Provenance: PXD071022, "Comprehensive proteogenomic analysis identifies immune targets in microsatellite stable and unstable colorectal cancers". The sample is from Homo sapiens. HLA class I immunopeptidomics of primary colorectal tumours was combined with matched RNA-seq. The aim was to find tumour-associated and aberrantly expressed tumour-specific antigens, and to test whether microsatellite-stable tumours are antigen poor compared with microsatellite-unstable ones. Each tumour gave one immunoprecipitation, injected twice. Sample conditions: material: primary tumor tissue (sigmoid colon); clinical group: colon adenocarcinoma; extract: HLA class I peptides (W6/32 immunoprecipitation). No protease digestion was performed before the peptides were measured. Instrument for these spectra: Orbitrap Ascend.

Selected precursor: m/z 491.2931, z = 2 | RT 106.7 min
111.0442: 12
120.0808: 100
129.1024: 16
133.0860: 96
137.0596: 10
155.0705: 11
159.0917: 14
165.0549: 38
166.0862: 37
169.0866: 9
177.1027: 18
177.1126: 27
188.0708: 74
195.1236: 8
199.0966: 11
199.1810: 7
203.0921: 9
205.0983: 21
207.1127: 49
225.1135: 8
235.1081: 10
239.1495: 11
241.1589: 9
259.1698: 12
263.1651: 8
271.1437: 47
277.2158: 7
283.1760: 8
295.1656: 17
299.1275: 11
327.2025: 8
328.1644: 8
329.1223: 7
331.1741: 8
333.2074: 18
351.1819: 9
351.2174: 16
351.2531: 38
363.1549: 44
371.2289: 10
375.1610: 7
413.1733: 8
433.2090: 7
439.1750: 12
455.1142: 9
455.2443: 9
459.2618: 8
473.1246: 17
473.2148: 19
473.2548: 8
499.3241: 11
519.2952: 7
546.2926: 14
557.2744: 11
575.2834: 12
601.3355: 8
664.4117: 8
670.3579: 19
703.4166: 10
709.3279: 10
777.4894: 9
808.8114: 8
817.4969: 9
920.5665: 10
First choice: GFLKTVGLF (prob. 0.95)
Mods: none
Formula: C49H76N10O11
Theoretical neutral mass: 980.5695 Da
Matched intensity: 18%
Cleavages seen: 4 of 8
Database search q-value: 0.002
Protein match: Coilin (COIL, P38432)
Matched peaks: immonium F (120.08); y1 (166.09); a2 (177.10); b2 (205.10); y6 (664.41); b7 (703.42); y7 (777.49)